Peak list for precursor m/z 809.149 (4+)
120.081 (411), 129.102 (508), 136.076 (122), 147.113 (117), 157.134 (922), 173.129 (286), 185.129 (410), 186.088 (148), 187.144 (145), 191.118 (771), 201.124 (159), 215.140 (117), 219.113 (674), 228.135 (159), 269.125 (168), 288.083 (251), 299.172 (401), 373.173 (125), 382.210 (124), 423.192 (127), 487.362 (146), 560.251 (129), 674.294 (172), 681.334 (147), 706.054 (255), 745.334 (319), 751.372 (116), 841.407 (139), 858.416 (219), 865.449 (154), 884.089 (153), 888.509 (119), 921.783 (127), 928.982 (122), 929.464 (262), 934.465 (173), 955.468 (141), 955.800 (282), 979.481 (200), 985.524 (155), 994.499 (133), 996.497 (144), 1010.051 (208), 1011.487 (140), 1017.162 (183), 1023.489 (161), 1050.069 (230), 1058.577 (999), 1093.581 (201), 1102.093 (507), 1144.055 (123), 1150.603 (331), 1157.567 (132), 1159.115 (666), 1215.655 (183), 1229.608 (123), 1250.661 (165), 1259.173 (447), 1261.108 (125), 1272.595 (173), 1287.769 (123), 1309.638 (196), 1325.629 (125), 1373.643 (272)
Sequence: ALNATIEAYNKNSDNIKTDVEALANHM(ox)EK
Assignment confidence: confident
Formula: C136H221N39O50S
Cleavages seen: 17 of 28
Residues the ladder does not order: A1-L2, A8-Y9, N10-I16, V20-A22, M27-E28
Fragment ions: 157.134 = a(2), 129.102 = y(1)-H2O, 185.129 = b(2), 299.172 = b(3), 745.334 = y(6), 955.800 = y(25)³⁺ 13C, 1373.643 = y(12), 858.416 = y(7), 1093.581 = y(10)-CH4SO, 1309.638 = y(12)-CH4SO, 1017.162 = y(27)³⁺, 1272.595 = y(11), 674.294 = y(5), 865.449 = y(8)-CH4SO, 884.089 = y(23)³⁺, 681.334 = y(6)-CH4SO, 955.468 = y(25)³⁺, 994.499 = y(9)-CH4SO, 1157.567 = y(10), 560.251 = y(4), 423.192 = y(3), 921.783 = y(24)³⁺, 1261.108 = y(22)²⁺, 1325.629 = y(23)²⁺, 373.173 = y(6)²⁺, 1144.055 = y(20)²⁺, 136.076 = imm(Y), 147.113 = y(1), 751.372 = y(13)²⁺

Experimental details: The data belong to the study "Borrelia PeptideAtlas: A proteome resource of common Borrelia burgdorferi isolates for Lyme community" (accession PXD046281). This one is from Borreliella burgdorferi. Recorded for this sample: run type: fraction series; strain: B31-5A4; extract: total proteome, high pH reversed-phase fractionation; fraction: fraction 4.